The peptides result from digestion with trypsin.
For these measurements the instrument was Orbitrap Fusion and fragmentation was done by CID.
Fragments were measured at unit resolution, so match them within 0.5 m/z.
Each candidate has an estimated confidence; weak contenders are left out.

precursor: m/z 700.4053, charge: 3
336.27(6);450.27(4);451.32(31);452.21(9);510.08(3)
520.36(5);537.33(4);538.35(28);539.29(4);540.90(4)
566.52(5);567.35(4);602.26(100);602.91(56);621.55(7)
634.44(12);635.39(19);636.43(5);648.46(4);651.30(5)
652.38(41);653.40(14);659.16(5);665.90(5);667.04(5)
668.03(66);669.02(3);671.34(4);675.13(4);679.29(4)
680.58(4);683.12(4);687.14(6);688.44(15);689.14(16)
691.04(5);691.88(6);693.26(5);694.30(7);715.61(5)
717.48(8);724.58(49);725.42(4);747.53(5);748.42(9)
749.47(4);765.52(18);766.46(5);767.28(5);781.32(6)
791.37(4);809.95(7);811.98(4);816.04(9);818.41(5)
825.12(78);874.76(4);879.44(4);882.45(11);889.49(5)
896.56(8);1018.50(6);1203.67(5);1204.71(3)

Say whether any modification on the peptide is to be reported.
Yes, specifically a TMTpro tag on the N-terminus and a TMTpro tag on K14.

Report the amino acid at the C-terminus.
The residue is lysine (K).

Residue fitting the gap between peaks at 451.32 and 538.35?
Difference 87.03, in line with serine (S) (residue mass 87.03).

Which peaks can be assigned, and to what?
451.32 [y1+], 452.21 [y1+ 13C], 520.36 [y2-H2O+], 538.35 [y2+], 539.29 [y2+ 13C], 602.26 [b9++], 634.44 [y3-H2O+], 635.39 [y3-NH3+], 636.43 [y3-NH3+ 13C], 652.38 [y3+], 653.40 [y3+ 13C], 668.03 [b10++], 691.88 [y10++], 717.48 [b4+], 724.58 [b11++], 747.53 [y4-H2O+], 748.42 [y11++ or y4-NH3+], 765.52 [y4+], 766.46 [y4+ 13C], 816.04 [b13-H2O++], 825.12 [b13++], 889.49 [b6+], 896.56 [y5+], 1203.67 [b9+], 1204.71 [b9+ 13C]

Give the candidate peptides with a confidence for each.
[TMTpro]-LSVLTAENAMLNSK[TMTpro] [0.99]

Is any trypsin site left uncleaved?
None were missed.